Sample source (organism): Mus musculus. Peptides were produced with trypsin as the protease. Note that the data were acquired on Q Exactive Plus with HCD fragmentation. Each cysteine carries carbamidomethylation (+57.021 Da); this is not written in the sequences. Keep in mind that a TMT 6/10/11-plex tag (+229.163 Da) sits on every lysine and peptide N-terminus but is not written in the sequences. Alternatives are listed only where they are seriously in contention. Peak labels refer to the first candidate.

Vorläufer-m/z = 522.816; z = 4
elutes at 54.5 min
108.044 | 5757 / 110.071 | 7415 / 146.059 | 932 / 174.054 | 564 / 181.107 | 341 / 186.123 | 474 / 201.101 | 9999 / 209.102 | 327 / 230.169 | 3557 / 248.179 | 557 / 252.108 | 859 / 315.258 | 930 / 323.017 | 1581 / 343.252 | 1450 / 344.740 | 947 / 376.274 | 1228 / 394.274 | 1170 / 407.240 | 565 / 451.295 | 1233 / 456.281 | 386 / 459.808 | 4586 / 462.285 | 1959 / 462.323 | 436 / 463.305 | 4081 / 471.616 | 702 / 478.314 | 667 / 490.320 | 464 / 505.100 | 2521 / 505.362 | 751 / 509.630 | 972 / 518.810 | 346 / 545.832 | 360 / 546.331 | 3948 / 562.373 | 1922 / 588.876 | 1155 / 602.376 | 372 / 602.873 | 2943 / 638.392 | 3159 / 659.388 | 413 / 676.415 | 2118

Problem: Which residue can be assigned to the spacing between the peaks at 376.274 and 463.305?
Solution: The separation is 87.031, consistent with serine (S) at residue mass 87.032.

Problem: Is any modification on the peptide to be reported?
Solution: Yes. Present: oxidation to kynurenine on W5.

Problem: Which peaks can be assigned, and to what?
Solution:
y1 +K: 376.274
y2 +S: 463.305
y3 +V: 562.373
y4 +N: 676.415
y5++ +H: 407.240
b2++ +TK: 344.740
b3++ +V: 394.274
b4++ +N: 451.295
b5++ +W[Trp->Kynurenin]: 546.331
b6++ +L: 602.873
b7++ +A: 638.392
b8+++ +H: 471.616
b9+++ +N: 509.630
y4-NH3: 659.388
int AH-CO: 181.107
int AH: 209.102
int HN: 252.108
immonium H: 110.071
tag ion: 230.169

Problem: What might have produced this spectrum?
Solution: TKVNW[Trp->Kynurenin]LAHNVSK, probable

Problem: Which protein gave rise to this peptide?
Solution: Phosphatidylinositol 4,5-bisphosphate 3-kinase catalytic subunit delta isoform (Pik3cd, O35904), residues 1028 to 1039; number of other genes with the same peptide: 1.

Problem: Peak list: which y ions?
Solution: y1, y2, y3, y4 and y5.